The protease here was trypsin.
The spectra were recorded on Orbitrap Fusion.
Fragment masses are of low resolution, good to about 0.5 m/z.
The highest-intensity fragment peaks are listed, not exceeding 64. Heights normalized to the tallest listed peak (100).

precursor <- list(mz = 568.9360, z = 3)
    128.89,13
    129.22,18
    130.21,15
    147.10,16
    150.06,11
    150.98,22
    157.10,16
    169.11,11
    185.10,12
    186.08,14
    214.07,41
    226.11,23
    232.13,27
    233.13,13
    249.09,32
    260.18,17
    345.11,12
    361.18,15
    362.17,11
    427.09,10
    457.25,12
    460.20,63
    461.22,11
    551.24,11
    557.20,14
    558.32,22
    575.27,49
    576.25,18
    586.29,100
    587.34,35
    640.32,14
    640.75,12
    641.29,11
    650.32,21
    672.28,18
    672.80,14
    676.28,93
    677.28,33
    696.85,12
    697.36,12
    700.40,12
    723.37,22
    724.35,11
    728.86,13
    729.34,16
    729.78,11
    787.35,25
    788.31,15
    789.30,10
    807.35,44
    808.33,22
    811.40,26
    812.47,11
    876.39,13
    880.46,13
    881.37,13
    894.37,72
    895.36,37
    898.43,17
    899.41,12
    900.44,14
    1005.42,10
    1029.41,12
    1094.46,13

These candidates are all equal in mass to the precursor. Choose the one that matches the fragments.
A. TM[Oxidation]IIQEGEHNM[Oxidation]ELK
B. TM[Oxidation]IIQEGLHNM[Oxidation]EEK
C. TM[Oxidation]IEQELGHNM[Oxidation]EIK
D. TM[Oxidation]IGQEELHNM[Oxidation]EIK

(D)
Matched fragment ions of the b and y series: 11 for A, 7 for B, 10 for C and 13 for D.

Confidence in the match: very strong, 99%
Peak assignments: 147.10 [y1], 249.09 [b2], 260.18 [y2], 460.20 [b8++], 650.32 [y5], 672.28 [y11++], 676.28 [b6], 677.28 [b6 13C], 723.37 [b12++], 729.34 [y12++], 787.35 [y6], 788.31 [y6 13C], 900.44 [y7], 1029.41 [y8]